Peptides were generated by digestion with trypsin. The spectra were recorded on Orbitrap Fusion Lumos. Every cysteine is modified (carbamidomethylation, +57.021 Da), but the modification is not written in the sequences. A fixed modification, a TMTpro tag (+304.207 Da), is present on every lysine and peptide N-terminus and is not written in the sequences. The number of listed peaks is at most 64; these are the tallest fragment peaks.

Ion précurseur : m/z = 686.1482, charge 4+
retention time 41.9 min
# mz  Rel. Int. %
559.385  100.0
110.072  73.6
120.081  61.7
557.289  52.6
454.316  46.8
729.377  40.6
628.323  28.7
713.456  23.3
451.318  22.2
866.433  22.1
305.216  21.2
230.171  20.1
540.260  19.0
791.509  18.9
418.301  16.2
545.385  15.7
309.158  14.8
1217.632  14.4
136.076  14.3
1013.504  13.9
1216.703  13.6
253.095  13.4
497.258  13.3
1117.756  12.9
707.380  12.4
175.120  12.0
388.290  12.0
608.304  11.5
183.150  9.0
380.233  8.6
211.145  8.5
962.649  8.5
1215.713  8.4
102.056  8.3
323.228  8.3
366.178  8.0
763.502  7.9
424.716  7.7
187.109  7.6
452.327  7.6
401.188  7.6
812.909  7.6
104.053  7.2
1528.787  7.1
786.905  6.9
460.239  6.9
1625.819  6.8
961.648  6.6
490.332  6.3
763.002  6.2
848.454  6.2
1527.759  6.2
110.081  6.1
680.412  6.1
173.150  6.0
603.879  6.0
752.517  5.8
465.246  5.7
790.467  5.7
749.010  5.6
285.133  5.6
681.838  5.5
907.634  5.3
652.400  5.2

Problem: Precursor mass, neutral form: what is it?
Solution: Taking the proton mass 1.00728 off the m/z and then multiplying by 4 gives 2740.564 Da.

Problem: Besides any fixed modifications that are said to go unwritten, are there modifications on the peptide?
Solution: No modification to report.

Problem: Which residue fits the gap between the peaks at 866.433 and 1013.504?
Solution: The step is 147.071; phenylalanine (F) has residue mass 147.068 and matches it.

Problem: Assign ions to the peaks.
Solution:
175.12  y1 +R
460.24  y4 +PMG
557.29  y5 +P
628.32  y6 +A
729.38  y7 +T
866.43  y8 +H
1013.50  y9 +F
1527.76  y14
812.91  y15^2 +P
418.30  b1 +L
907.63  b3 +GK
454.32  b3^2
1117.76  b5 +PL
559.39  b5^2
713.46  b8^2 +PPN
763.00  b9^2 +V
791.51  b10^2 +G
540.26  y5-NH3
424.72  y8-H2O^2
183.15  PL-CO internal
211.15  PL internal
309.16  PPN internal
465.25  PPNVG internal
490.33  GK internal
104.05  imm M
110.07  imm H
120.08  imm F
305.22  cleaved tag
763.50  b9^2 13C

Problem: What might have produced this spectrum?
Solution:
1) LGKPLPPNVGFFHTAPPMGR, 99%

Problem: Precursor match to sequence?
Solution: Theory gives m/z 686.1447; the error is then +5.1 ppm.

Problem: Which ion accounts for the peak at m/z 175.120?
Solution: That peak, m/z 175.120, is y1: the last residue (R), charge 1+.

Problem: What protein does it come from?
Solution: Serine/threonine-protein kinase WNK2 (Wnk2, Q3UH66), residues 1871 to 1890.